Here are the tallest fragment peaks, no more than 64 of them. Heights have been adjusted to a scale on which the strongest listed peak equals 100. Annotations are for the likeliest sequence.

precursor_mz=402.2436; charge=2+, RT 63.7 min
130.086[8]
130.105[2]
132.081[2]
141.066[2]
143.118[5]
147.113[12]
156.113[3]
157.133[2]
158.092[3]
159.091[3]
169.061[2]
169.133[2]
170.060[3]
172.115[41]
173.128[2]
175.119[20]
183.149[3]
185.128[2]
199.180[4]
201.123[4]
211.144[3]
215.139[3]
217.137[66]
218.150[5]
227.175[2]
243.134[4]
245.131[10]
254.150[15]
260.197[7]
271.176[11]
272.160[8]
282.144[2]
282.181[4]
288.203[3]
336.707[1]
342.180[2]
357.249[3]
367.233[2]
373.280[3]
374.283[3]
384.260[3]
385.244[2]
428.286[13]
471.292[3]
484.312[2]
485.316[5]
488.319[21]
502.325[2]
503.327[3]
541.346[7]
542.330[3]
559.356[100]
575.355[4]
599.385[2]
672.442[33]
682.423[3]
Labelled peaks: {"y1 +R": 175.119, "y2 +I": 288.203, "y4 +SL": 488.319, "y5 +A": 559.356, "y6 +L": 672.442, "b2 +ML": 245.131, "y1-NH3": 158.092, "y2-NH3": 271.176, "y3-NH3": 384.260, "y4-NH3": 471.292, "y5-H2O": 541.346, "y5-NH3": 542.330, "a2": 217.137, "internal LA-CO": 157.133, "internal SL-CO": 173.128, "internal LA": 185.128, "internal LI-CO": 199.180, "internal SL": 201.123, "internal LI": 227.175, "internal LAS-H2O": 254.150, "internal LAS": 272.160, "internal LASL": 385.244}
Sequence: MLASLIR
Confidence: 98%
Not ruled out: none close
Formula: C35H66N10O9S
Share of listed intensity explained: 67%
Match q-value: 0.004
Precursor neutral mass: 802.473 Da
Order not fixed by the main ion series: S4-L5

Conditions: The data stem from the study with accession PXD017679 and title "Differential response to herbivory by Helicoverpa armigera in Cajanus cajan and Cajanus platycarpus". The material is from Cajanus cajan. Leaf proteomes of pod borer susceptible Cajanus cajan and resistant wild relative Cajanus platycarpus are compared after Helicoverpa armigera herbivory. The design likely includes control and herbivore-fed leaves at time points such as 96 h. The sample: material: leaf. Enzyme: trypsin. The mass spectrometer was Q Exactive HF.